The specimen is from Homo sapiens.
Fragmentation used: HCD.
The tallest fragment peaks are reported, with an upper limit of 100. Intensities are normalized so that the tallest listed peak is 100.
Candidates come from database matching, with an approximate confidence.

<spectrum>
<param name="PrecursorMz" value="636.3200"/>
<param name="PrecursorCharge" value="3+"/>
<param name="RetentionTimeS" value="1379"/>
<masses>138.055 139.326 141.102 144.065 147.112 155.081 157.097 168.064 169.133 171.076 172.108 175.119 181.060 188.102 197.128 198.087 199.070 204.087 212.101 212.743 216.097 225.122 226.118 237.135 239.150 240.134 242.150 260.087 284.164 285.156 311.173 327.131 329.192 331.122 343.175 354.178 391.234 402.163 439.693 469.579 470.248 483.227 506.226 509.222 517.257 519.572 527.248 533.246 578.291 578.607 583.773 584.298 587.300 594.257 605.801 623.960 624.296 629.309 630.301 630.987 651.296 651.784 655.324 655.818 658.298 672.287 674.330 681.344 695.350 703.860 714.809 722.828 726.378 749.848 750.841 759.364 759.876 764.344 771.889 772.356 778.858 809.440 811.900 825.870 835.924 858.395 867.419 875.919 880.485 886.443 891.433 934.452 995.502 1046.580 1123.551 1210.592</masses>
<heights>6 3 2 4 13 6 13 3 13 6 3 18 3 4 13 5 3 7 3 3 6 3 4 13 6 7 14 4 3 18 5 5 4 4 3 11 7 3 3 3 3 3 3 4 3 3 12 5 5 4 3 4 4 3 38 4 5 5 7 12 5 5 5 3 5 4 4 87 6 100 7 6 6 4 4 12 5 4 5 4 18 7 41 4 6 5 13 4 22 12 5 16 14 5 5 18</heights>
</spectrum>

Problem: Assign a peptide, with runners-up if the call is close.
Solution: {"[+43.0058]-IQSEPVSQDAKPTGHNR": "99%"}

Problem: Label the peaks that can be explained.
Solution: [(157.10, "b1"), (169.13, "int(PV-CO)"), (175.12, "y1"), (188.10, "int(QS-CO)"), (197.13, "int(PV)"), (198.09, "int(QS-H2O)"), (216.10, "int(QS)"), (285.16, "b2"), (331.12, "int(SQD)"), (354.18, "b3-H2O"), (402.16, "int(SQDA)"), (483.23, "b4-H2O"), (527.25, "int(PVSQD)"), (584.30, "y5"), (605.80, "y11(2+)"), (655.32, "y12(2+)"), (681.34, "y6"), (695.35, "y13-NH3(2+)"), (703.86, "y13(2+)"), (759.88, "y14-NH3(2+)"), (809.44, "y7"), (811.90, "y15(2+)"), (858.40, "b16-NH3(2+)"), (867.42, "y16-NH3(2+)"), (875.92, "y16(2+)"), (880.49, "y8"), (995.50, "y9"), (1123.55, "y10"), (1210.59, "y11")]